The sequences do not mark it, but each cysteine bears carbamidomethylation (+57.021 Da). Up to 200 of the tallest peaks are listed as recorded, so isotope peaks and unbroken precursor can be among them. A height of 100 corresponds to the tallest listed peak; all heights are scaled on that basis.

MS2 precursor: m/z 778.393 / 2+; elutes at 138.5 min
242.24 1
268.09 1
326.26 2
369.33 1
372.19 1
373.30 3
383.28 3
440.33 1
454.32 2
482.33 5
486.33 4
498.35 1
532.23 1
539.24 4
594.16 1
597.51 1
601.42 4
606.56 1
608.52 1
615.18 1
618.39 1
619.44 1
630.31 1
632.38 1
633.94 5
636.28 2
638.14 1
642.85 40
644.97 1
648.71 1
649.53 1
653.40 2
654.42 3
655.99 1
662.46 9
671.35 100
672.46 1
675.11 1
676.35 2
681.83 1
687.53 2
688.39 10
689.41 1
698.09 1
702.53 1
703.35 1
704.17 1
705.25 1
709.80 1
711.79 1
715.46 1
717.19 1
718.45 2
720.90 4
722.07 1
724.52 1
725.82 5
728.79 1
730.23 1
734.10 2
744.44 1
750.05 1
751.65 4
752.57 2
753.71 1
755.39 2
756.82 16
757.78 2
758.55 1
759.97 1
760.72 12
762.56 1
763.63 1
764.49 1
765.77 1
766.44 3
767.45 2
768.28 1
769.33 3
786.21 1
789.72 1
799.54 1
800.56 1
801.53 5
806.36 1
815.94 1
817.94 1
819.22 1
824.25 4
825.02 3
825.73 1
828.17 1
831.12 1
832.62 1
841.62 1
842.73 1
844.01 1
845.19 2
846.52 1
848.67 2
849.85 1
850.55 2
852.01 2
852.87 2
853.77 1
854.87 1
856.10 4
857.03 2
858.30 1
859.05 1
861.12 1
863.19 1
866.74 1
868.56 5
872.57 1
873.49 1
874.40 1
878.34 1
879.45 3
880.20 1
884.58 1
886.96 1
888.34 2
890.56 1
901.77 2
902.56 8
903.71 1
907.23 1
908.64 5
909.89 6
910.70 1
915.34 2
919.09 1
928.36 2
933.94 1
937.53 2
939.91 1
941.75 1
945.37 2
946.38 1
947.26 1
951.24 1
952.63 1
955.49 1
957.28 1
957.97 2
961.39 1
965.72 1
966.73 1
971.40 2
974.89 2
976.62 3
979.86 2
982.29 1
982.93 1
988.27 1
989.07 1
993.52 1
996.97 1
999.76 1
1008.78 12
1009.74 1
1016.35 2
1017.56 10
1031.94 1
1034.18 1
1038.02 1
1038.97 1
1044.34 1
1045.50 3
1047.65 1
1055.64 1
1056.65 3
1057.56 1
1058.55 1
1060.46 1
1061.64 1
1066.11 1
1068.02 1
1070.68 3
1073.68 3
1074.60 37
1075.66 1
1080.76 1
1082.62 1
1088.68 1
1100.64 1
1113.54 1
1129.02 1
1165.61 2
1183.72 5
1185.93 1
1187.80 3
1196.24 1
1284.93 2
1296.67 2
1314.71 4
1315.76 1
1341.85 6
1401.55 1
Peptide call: DVGPIGDTLSDLMSK(+8), almost certain, 99%
Molecular formula: C59[13C]6H110N14[15N]2O25S | Calculated mass: 1554.7691 Da | Explained intensity: 51% | Bonds covered: 13 of 14 | Protein: TelA-like protein SAV1406 (SAV1406, P60107) | Position in protein: 81-95 | Measured neutral mass: 1554.771 Da | Residues the ladder does not order: S14-K15
Annotation: 373.30 y3+; 454.32 a5+; 482.33 b5+; 486.33 y4+; 539.24 b6+; 601.42 y5+; 636.28 b7-H2O+; 642.85 y12++; 654.42 b7+; 662.46 y13-H2O++; 671.35 y13++ or y6-NH3+; 688.39 y6+; 689.41 y6+ 13C; 720.90 y14++; 801.53 y7+; 868.56 b9+; 902.56 y8+; 903.71 y8+ 13C; 1017.56 y9+; 1056.65 y10-H2O+; 1057.56 y10-H2O+ 13C; 1070.68 b11+; 1074.60 y10+; 1075.66 y10+ 13C; 1183.72 b12+; 1187.80 y11+; 1314.71 b13+; 1315.76 b13+ 13C; 1341.85 y13+

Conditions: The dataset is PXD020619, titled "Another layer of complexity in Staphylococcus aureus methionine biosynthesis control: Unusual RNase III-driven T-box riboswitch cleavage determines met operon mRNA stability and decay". Sample species: Staphylococcus aureus subsp. aureus str. Newman. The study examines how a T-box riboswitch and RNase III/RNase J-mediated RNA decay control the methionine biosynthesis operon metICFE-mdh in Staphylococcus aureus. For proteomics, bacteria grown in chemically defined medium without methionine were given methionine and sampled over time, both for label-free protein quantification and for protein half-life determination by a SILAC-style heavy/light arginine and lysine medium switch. The proteins underwent trypsin digestion. Spectra were acquired by CID fragmentation. Fragment m/z values are accurate only to about 0.5.